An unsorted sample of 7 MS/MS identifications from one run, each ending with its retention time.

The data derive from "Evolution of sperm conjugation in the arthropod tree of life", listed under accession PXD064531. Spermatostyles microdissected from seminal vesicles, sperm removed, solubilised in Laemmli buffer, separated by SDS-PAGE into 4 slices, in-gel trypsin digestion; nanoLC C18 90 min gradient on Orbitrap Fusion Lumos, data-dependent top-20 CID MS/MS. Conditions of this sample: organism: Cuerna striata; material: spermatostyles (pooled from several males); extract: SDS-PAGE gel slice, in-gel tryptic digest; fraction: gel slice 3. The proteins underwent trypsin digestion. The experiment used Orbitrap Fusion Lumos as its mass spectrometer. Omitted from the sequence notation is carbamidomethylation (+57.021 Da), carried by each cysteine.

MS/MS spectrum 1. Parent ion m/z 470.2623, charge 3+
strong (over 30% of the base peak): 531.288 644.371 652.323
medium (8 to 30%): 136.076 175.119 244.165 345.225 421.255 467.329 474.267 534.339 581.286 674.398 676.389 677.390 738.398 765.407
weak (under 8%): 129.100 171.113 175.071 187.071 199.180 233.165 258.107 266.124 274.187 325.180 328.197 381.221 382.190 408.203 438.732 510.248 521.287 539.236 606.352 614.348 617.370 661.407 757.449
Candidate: LMHQAALLGEAVR
Confidence: very high
Other contenders: -
Identified fragments: 171.113 -> int(LG) | 175.119 -> y1 | 187.071 -> int(GE) | 258.107 -> int(GEA) | 266.124 -> int(HQ) | 274.187 -> y2 | 328.197 -> y3-17 | 345.225 -> y3 | 382.190 -> b3 | 474.267 -> y4 | 510.248 -> b4 | 531.288 -> y5 | 581.286 -> b5 | 644.371 -> y6 | 652.323 -> b6 | 757.449 -> y7 | 765.407 -> b7
RT: 70.7 min

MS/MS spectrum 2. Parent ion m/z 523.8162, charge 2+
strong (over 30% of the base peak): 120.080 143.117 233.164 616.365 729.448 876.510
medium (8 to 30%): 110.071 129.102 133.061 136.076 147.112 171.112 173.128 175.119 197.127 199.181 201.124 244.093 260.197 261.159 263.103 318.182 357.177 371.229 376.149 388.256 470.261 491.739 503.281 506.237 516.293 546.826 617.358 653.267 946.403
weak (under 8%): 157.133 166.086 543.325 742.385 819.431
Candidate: AVFIIDQLK
Confidence: very high
Other contenders: -
Identified fragments: 120.080 -> Imm-F | 129.102 -> y1-18 | 143.117 -> a2 | 147.112 -> y1 | 171.112 -> b2 | 233.164 -> int(FI-28) | 244.093 -> int(DQ) | 260.197 -> y2 | 261.159 -> int(FI) | 318.182 -> b3 | 357.177 -> int(IDQ) | 371.229 -> y3-17 | 388.256 -> y3 | 470.261 -> int(IIDQ) | 503.281 -> y4 | 616.365 -> y5 | 729.448 -> y6 | 876.510 -> y7
RT: 84.6 min

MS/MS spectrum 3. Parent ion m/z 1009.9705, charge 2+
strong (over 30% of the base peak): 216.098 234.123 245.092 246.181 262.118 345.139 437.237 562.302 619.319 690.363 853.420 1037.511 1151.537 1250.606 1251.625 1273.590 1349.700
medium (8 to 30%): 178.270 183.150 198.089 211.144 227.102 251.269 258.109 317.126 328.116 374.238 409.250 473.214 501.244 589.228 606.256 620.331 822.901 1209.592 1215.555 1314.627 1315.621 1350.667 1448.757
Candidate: NFSQEVVNTM(ox)YAGGMQVK
Confidence: very high
Other contenders: -
Identified fragments: 198.089 -> int(SQ-18) | 216.098 -> int(SQ) | 234.123 -> a2 | 245.092 -> b2-17 | 246.181 -> y2 | 258.109 -> int(QE) | 262.118 -> b2 | 317.126 -> int(GMQ) | 345.139 -> int(SQE) | 374.238 -> y3 | 562.302 -> y5 | 589.228 -> b5-17 | 606.256 -> b5 | 619.319 -> y6 | 690.363 -> y7 | 853.420 -> y8 | 1037.511 -> y10-64 | 1215.555 -> y11 | 1314.627 -> y12 | 1315.621 -> y12 13C
RT: 73.5 min

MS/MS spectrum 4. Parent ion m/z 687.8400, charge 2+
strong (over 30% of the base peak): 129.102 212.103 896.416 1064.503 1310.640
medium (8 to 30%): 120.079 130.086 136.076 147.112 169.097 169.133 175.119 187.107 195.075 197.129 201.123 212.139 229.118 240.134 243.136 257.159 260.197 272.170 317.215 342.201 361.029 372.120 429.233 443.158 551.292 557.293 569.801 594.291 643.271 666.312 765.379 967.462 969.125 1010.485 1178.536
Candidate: VPNPAMVDEFQK
Confidence: very high
Other contenders: -
Identified fragments: 120.079 -> Imm-F | 129.102 -> y1-18 | 130.086 -> y1-17 | 147.112 -> y1 | 169.133 -> a2 | 197.129 -> b2 | 257.159 -> y2-18 | 551.292 -> y4 | 666.312 -> y5 | 765.379 -> y6 | 896.416 -> y7 | 967.462 -> y8 | 1064.503 -> y9 | 1178.536 -> y10
RT: 69.5 min

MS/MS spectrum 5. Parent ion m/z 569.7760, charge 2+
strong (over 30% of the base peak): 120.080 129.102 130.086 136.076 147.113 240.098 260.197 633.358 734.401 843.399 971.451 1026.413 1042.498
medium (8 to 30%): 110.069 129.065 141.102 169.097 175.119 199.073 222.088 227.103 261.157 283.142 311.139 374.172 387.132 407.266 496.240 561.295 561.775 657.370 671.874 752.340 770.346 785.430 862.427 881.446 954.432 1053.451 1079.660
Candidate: EQM(ox)TPEFLK
Confidence: very high
Other contenders: -
Identified fragments: 120.080 -> Imm-F | 129.102 -> y1-18 | 130.086 -> y1-17 | 147.113 -> y1 | 240.098 -> b2-18 | 260.197 -> y2 | 374.172 -> int(PEF) | 387.132 -> b3-18 | 407.266 -> y3 | 633.358 -> y5 | 734.401 -> y6 | 881.446 -> y7
RT: 57.8 min

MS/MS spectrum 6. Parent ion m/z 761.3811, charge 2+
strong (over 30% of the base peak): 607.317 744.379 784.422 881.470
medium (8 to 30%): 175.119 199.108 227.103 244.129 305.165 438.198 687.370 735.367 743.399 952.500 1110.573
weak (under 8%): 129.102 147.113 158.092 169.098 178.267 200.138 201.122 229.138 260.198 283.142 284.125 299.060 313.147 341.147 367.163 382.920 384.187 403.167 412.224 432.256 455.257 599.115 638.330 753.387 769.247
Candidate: NAPEGTAPPPSQIDK
Confidence: very high
Other contenders: -
Identified fragments: 129.102 -> y1-18 | 147.113 -> y1 | 158.092 -> a2 | 244.129 -> y2-18 | 283.142 -> b3 | 284.125 -> int(PEG) | 687.370 -> y6 | 784.422 -> y7 | 881.470 -> y8 | 952.500 -> y9 | 1110.573 -> y11
RT: 42.5 min

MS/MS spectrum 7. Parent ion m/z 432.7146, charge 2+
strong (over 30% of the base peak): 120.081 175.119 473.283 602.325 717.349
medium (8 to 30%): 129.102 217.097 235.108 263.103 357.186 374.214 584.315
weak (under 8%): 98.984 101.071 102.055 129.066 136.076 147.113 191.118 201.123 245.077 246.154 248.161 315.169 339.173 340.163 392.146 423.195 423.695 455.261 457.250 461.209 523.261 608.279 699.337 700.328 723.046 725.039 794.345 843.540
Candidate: FDEVQAR
Confidence: very high
Other contenders: -
Identified fragments: 101.071 -> Imm-Q | 102.055 -> Imm-E | 120.081 -> Imm-F | 175.119 -> y1 | 235.108 -> a2 | 245.077 -> int(DE) | 246.154 -> y2 | 263.103 -> b2 | 357.186 -> y3-17 | 374.214 -> y3 | 392.146 -> b3 | 473.283 -> y4 | 584.315 -> y5-18 | 602.325 -> y5 | 699.337 -> y6-18 | 700.328 -> y6-17 | 717.349 -> y6
RT: 35.6 min